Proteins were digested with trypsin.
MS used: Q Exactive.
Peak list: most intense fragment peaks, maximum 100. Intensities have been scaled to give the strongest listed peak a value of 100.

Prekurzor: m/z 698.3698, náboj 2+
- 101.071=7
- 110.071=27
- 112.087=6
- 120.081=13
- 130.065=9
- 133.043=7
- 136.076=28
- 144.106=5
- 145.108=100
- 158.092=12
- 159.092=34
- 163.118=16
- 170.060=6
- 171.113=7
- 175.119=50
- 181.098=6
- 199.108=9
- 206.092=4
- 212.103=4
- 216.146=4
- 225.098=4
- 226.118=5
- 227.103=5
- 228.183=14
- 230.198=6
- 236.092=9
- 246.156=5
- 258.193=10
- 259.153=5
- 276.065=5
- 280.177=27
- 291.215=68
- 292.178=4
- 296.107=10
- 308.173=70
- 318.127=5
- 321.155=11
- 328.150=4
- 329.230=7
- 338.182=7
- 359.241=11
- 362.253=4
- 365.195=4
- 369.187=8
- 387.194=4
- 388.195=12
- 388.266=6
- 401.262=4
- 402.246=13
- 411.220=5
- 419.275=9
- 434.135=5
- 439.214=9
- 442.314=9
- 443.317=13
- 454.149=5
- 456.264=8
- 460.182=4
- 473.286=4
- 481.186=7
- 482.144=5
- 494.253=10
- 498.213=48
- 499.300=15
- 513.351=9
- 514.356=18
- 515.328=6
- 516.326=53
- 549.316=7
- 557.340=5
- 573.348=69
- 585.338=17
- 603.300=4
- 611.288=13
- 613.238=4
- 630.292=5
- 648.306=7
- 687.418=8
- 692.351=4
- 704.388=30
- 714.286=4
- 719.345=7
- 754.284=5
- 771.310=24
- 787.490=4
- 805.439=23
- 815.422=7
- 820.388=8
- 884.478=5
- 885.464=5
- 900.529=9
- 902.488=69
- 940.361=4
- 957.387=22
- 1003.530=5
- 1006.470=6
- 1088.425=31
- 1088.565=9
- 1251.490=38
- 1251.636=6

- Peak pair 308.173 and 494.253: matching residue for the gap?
  The interval measures 186.080 and matches tryptophan (W), residue mass 186.079.

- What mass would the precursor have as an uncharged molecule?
  The value is 1394.725 Da, the product of (m/z − 1.00728) and 2.

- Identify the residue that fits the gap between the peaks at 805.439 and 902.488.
  The peaks are 97.049 apart, matching proline (P) with residue mass 97.053.

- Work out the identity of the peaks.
  291.215: y1, 419.275: y2, 516.326: y3, 573.348: y4, 704.388: y5, 805.439: y6, 902.488: y7, 1088.565: y8, 308.173: b1, 494.253: b2, 692.351: b4, 401.262: y2-18, 402.246: y2-17, 499.300: y3-17, 884.478: y7-18, 885.464: y7-17, 280.177: a1, 101.071: Q immonium, 136.076: Y immonium, 159.092: W immonium, 145.108: tag ion

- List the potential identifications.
  (itraq4)-YWPTMGPQK(itraq4)
Reliability: 99%

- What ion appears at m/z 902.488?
  What appears at m/z 902.488 is y7, namely the last 7 residues (PTMGPQK), charge 1+.